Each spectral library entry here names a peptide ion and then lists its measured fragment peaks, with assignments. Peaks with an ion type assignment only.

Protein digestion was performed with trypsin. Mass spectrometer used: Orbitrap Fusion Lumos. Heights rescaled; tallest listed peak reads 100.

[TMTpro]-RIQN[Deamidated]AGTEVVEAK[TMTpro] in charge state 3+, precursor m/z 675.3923
m/z 351.732, intensità 5 "b3++"
m/z 409.246, intensità 100 "b4++"
m/z 451.320, intensità 23 "y1"
m/z 522.357, intensità 32 "y2"
m/z 523.797, intensità 4 "b7++"
m/z 579.315, intensità 5 "b8-H2O++"
m/z 588.320, intensità 57 "b8++"
m/z 637.854, intensità 36 "b9++"
m/z 651.399, intensità 36 "y3"
m/z 687.389, intensità 17 "b10++"
m/z 702.456, intensità 4 "b3"
m/z 750.468, intensità 23 "y4"
m/z 751.909, intensità 18 "b11++"
m/z 817.485, intensità 23 "b4"
m/z 849.535, intensità 6 "y5"
m/z 1147.638, intensità 4 "a8"
m/z 1175.633, intensità 13 "b8"
m/z 1207.683, intensità 23 "y9"
m/z 1246.711, intensità 4 "a9"
m/z 1274.701, intensità 7 "b9"
m/z 1345.780, intensità 5 "a10"
m/z 1373.770, intensità 6 "b10"
m/z 1502.816, intensità 6 "b11"
Estimated confidence: 99%